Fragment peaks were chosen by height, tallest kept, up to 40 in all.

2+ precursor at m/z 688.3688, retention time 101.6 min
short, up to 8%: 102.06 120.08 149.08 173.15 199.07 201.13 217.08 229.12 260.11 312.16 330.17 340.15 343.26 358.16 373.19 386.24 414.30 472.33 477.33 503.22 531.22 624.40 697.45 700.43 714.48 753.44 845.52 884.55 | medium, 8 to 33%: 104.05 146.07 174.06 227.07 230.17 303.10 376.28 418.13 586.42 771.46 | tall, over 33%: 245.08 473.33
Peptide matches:
- [Acetyl]-MEDIMQLPK[TMT6plex] | confident
Precursor mass error: +10.2 ppm; Matched intensity: 86%; Cleavages seen: 8 of 8; From protein: Replication protein A 14 kDa subunit (Rpa3, Q9CQ71); Precursor neutral mass: 1374.723 Da; Stretches of unproven order: none
Ions assigned: 102.06 -> Imm-E, 104.05 -> Imm-M, 146.07 -> a(1), 174.06 -> b(1), 201.13 -> internal DI-CO, 217.08 -> internal ED-CO, 227.07 -> internal ED-H2O, 229.12 -> internal DI, 230.17 -> intact tag, 245.08 -> internal ED, 260.11 -> internal MQ, 303.10 -> b(2), 340.15 -> internal EDI-H2O, 358.16 -> internal EDI, 373.19 -> internal IMQ, 376.28 -> y(1), 418.13 -> b(3), 473.33 -> y(2), 503.22 -> a(4), 531.22 -> b(4), 586.42 -> y(3), 697.45 -> y(4)-NH3, 714.48 -> y(4), 845.52 -> y(5)

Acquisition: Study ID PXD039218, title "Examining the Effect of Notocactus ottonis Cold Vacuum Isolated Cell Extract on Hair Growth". Sample details: organism: Mus musculus; material: skin; treatment: vehicle (propylene glycol, ethanol, water); time: 1 week; fraction: 4. Cleavage enzyme: trypsin. Spectra were recorded on Q Exactive using HCD fragmentation.